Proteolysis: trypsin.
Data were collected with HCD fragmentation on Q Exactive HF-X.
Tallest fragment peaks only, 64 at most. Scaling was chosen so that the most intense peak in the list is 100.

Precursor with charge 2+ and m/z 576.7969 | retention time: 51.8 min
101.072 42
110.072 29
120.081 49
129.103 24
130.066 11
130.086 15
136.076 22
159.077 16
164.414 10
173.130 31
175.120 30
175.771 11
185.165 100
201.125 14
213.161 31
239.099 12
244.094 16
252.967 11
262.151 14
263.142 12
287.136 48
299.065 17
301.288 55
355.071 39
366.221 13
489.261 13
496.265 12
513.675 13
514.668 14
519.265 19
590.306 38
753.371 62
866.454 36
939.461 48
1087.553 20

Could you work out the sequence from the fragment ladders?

Precursor m/z 576.7969 at 2+ works out to 1151.579 Da neutral mass.

y ions in order from the C-terminus, measured from water plus a proton (19.018):
y1 175.120: +156.102 = R
y2 262.151: +87.031 = S
y4 519.265: +257.114 = a gap (could be A + W, or E + Q, in either order)
y5 590.306: +71.041 = A
y6 753.371: +163.065 = Y
y7 866.454: +113.083 = L/I
What remains between the final y ion and the whole peptide (MH+)? 286.13 = a gap (residues unknown)

Reading from the N-terminal end, the b series starts at a proton (1.007):
b2 159.077: +158.070 = a gap (could be A + S, or G + T, in either order)
b3 287.136: +128.059 = Q

The steps fix [158.070]QLYA[257.114]SR, where a mass stands for residues that they leave open. Any L could be I.

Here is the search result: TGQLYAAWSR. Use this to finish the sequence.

158.070 Da is TG, whose residues add up to 158.069.
257.114 Da is AW, whose residues add up to 257.116.
The whole peptide comes to 1151.572 Da, against 1151.579 measured.

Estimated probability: 0.99
Fragment assignments: 175.120 (y1) | 262.151 (y2) | 519.265 (y4) | 590.306 (y5) | 753.371 (y6) | 866.454 (y7) | 159.077 (b2) | 287.136 (b3) | 101.072 (Imm-Q) | 136.076 (Imm-Y)